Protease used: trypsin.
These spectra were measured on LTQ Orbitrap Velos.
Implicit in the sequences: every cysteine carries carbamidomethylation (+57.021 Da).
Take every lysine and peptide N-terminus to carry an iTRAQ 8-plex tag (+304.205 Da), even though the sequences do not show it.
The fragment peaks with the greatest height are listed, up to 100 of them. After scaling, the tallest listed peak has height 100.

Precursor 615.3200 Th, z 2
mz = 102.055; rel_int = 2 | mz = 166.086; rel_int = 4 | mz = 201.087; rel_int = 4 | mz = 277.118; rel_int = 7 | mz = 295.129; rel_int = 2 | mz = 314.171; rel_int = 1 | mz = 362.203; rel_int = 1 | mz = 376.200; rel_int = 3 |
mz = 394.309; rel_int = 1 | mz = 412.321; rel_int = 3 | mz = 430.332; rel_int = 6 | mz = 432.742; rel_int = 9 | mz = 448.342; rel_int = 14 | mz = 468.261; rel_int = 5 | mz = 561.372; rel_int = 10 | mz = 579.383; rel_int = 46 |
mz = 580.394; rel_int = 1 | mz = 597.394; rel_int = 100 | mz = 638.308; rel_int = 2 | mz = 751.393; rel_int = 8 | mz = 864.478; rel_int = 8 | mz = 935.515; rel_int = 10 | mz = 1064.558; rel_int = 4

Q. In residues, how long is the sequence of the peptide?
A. Its length is 8 residues.

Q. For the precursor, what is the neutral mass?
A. 1228.625 Da, calculated as (m/z − 1.00728) × 2.

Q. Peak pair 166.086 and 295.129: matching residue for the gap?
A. That is a gap of 129.043, so it matches glutamine (Q) with deamidation (residue mass 129.043).

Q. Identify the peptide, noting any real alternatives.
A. {"M(ox)ADILAQ(deam)F": "99%"}

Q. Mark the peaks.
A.
y1: 166.09
y2: 295.13
b3: 638.31
b4: 751.39
b5: 864.48
b6: 935.52
b7: 1064.56
y2-H2O: 277.12

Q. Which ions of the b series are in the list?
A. b3, b4, b5, b6 and b7.

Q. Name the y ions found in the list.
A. y1 and y2.